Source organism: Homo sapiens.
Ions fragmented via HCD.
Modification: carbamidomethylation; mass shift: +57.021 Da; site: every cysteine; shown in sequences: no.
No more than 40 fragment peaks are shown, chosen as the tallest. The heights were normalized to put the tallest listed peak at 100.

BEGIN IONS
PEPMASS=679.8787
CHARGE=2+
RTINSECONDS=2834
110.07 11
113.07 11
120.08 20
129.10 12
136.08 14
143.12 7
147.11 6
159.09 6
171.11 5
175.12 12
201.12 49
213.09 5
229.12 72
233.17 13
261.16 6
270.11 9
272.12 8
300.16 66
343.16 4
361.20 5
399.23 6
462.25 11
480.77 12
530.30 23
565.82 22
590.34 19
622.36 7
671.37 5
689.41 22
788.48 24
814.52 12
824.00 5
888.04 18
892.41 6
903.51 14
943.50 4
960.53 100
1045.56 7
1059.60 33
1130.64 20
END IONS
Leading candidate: DLAVGDVVKTWR, 0.99
Calculated mass: 1357.7354 Da
Mass error: +5.5 ppm
Share of listed intensity explained: 78%
Source protein: Fermitin family homolog 3 (FERMT3, Q86UX7)
Taxon: Homo sapiens
Marked peaks: 960.53 -> y8 | 229.12 -> b2 | 300.16 -> b3 | 201.12 -> a2 | 1059.60 -> y9 | 788.48 -> y6 | 530.30 -> y9^2 | 689.41 -> y5 | 565.82 -> y10^2 | 1130.64 -> y10 | 590.34 -> y4 | 903.51 -> y7 | 175.12 -> y1 | 480.77 -> y8^2 | 462.25 -> y3 | 272.12 -> internal VGD | 622.36 -> y11^2 | 143.12 -> internal AV-CO | 159.09 -> imm. W | 399.23 -> b4 | 361.20 -> y2 | 171.11 -> internal AV | 343.16 -> internal AVGD | 943.50 -> y8-NH3